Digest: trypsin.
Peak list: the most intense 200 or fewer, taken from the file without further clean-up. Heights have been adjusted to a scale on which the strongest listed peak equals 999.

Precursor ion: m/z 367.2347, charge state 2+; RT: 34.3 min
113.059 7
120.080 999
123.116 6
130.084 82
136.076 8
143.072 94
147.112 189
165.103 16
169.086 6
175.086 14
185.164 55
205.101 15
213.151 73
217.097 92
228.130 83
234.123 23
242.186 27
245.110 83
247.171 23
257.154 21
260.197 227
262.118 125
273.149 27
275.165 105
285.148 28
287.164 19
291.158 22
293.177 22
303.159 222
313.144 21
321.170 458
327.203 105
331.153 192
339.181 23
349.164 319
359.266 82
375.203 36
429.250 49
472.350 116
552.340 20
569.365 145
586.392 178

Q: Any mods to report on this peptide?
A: Nope.

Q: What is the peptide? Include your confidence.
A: {"FGGVLLK": 0.90}

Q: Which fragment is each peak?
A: 120.080 imm. F, 130.084 y1-NH3, 147.112 y1, 234.123 a3, 242.186 y2-H2O, 260.197 y2, 262.118 b3, 327.203 int GGVL, 472.350 y4, 569.365 y6-NH3, 586.392 y6

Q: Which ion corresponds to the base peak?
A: The peak at m/z 120.080 is imm. F: the immonium ion of phenylalanine.

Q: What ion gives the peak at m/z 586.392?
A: That's y6 at m/z 586.392, in other words the last 6 residues (GGVLLK), charge 1+.

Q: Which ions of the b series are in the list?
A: b3.